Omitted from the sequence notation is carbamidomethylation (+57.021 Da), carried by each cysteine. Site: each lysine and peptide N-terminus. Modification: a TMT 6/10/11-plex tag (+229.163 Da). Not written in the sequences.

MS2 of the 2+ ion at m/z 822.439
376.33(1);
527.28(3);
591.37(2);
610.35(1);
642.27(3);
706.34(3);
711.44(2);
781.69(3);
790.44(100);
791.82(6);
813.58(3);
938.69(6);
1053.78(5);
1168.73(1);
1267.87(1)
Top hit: M[+15.9949]VDDNITYAK
Confidence in the match: 90%
Mods: oxidation on M1
Calculated mass: 1642.8642 Da
Precursor neutral mass: 1642.863 Da
Matched peaks:
376.33,y1
527.28,y7(2+)
591.37,b3
610.35,y3
706.34,b4
711.44,y4
813.58,precursor-H2O(2+)
938.69,y6
1053.78,y7
1168.73,y8

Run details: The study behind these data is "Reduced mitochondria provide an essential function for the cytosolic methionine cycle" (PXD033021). Species: Paratrimastix pyriformis. Sample conditions: material: cells; tmt channels: differential centrifugation subcellular fractions (LOPIT). Digestion enzyme: trypsin. Fragmentation was carried out by CID, with Orbitrap Fusion as the instrument. MS2 resolution: low (0.5 m/z tolerance).